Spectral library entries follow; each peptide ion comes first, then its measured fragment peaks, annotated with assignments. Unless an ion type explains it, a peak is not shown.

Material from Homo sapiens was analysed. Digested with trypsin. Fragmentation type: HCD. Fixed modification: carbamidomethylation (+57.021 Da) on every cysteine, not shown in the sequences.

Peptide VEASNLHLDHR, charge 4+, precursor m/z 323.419
110.071; 25 [imm H]
112.087; 2 [imm R-NH3]
131.081; 3 [int. AS-CO]
156.593; 1 [y2++]
158.092; 2 [y1-NH3+]
159.076; 3 [int. AS]
175.119; 29 [y1+]
201.124; 20 [a2+]
202.082; 10 [int. SN]
223.155; 2 [int. LH-CO]
229.118; 7 [b2+]
251.149; 11 [int. LH]
270.647; 2 [y4++]
312.177; 100 [y2+]
339.177; 27 [y5++]
366.176; 17 [int. HLD]
395.721; 13 [y6++]
427.204; 13 [y3+]
444.226; 12 [y7-NH3++]
452.225; 2 [int. SNLH]
452.740; 12 [y7++]
479.263; 3 [int. LHLD]
487.252; 11 [y8-H2O++]
487.747; 10 [y8-NH3++]
496.257; 26 [y8++]
540.288; 25 [y4+]
677.350; 20 [y5+]
Confidence: 99%

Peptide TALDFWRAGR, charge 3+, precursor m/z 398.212
112.088; 5 [imm R-NH3]
120.081; 25 [imm F]
129.067; 1 [int. AG]
145.098; 100 [a2+]
155.082; 2 [b2-H2O+]
157.110; 2 [y1-H2O+]
157.134; 13 [int. AL-CO]
158.093; 4 [y1-NH3+]
159.092; 10 [imm W]
173.093; 29 [b2+]
175.120; 15 [y1+]
185.129; 4 [int. AL]
201.124; 5 [int. LD-CO]
215.115; 1 [y2-NH3+]
229.119; 9 [int. LD]
232.141; 4 [y2+]
285.169; 2 [y3-H2O+]
286.150; 2 [y3-NH3+]
300.156; 3 [int. ALD]
303.179; 15 [y3+]
306.161; 4 [int. FW-CO]
323.184; 1 [y5++]
334.155; 3 [int. FW]
376.187; 2 [int. LDF]
388.206; 1 [y6-NH3++]
442.253; 11 [y4-NH3+]
454.231; 3 [y7++]
459.279; 1 [y4+]
490.259; 2 [int. FWR]
510.773; 8 [y8++]
546.296; 2 [y9++]
546.795; 2 [y9++ M+1]
628.333; 13 [y5-NH3+]
645.356; 1 [y5+]
775.404; 7 [y6-NH3+]
890.428; 4 [y7-NH3+]
Confidence: 99%